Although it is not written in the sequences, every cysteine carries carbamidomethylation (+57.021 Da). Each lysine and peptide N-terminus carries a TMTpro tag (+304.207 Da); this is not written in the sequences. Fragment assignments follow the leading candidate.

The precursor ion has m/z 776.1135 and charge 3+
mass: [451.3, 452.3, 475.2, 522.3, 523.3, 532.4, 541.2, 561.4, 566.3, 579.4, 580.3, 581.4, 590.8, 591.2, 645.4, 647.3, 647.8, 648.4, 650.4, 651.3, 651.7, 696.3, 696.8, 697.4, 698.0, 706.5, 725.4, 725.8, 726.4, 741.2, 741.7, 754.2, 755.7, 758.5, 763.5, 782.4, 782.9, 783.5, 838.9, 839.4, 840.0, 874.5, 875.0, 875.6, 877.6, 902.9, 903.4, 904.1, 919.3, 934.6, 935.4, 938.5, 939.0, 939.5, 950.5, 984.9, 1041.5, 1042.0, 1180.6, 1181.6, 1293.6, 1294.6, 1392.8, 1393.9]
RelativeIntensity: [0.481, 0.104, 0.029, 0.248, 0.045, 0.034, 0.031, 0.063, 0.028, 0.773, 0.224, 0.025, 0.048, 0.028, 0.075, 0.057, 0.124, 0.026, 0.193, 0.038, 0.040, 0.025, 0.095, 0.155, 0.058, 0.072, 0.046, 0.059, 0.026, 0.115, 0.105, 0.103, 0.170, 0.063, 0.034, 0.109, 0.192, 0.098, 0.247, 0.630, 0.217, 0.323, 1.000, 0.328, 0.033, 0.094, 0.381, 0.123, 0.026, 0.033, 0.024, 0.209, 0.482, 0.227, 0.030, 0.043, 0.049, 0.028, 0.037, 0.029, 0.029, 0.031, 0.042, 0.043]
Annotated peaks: 451.3 = y1 | 522.3 = y2 | 579.4 = y3 | 650.4 = y4 | 763.5 = y5 | 877.6 = y7 | 1180.6 = b8 | 1293.6 = b9 | 647.8 = b9^2 | 725.4 = b11^2 | 754.2 = b12^2 | 782.9 = b13^2 | 839.4 = b14^2 | 875.0 = b15^2 | 903.4 = b16^2 | 939.0 = b17^2 | 561.4 = y3-H2O | 696.8 = y12^2 or b10^2 | 452.3 = y1 M+1 | 523.3 = y2 M+1 | 580.3 = y3 M+1 | 651.3 = y4 M+1 | 1181.6 = b8 M+1
Proposed sequence: VDADQTFVIVGGGLAGAK, confident, 99%
Share of listed intensity explained: 60% | Backbone bonds with an ion: 9 of 17 | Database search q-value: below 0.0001 | From protein: Ferredoxin reductase (KY5_2526c, A0A291Q7Y9) | Location: 2-19 | Taxon: Streptomyces formicae | Residues the ladder does not order: V1-V8, V10-G11

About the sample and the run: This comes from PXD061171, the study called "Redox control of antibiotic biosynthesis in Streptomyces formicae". The sample comes from Streptomyces formicae. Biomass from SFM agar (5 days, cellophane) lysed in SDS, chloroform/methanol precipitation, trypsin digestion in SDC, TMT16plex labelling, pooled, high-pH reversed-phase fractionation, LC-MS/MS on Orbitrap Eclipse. The sample: material: whole-cell biomass; medium: SFM agar; time: 5 days growth. Proteolytic enzyme: trypsin. Fragmentation: CID; instrument: Orbitrap Eclipse. Fragment m/z values are accurate only to about 0.5.